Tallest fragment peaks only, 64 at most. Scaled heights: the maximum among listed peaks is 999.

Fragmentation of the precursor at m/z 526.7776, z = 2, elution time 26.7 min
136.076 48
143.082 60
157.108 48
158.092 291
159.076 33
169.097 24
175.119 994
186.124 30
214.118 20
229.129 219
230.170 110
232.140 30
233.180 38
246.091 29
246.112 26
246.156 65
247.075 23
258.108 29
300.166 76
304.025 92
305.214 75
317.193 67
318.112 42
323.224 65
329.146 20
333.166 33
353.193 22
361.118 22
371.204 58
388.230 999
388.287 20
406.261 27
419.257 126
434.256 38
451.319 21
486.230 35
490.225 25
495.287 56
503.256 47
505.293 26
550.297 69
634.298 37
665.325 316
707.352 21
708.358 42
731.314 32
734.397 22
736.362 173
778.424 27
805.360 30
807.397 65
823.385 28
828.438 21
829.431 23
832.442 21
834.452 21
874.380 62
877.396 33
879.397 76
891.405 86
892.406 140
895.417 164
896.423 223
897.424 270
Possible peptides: {"(+304.21)-NMDAAAR": 0.99}
Mods: a TMTpro tag on the N-terminus
Bond coverage: 6 of 6
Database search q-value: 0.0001
Source protein: Steryl-sulfatase (Sts, P15589)
Position in protein: 528-534
Taxon: Rattus norvegicus
Precursor neutral mass: 1051.541 Da
Interpreted peaks: 175.119 y1+; 246.156 y2+; 317.193 y3+; 388.230 y4+; 503.256 y5+; 634.298 y6+; 419.257 b1+; 550.297 b2+; 665.325 b3+; 736.362 b4+; 807.397 b5+; 157.108 y1-H2O+; 158.092 y1-NH3+; 229.129 y2-NH3+; 300.166 y3-NH3+; 371.204 y4-NH3+; 486.230 y5-NH3+; 143.082 int AA; 214.118 int AAA; 247.075 int MD; 258.108 int DAA; 318.112 int MDA; 329.146 int DAAA; 305.214 cleaved tag

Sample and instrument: The analysed material came from Rattus norvegicus. Sample details: strain: Wistar (RjHan:WI), male; material: liver; fraction: 2. The peptides result from digestion with trypsin. Mass spectrometer: Q Exactive HF. Fragmentation method: HCD.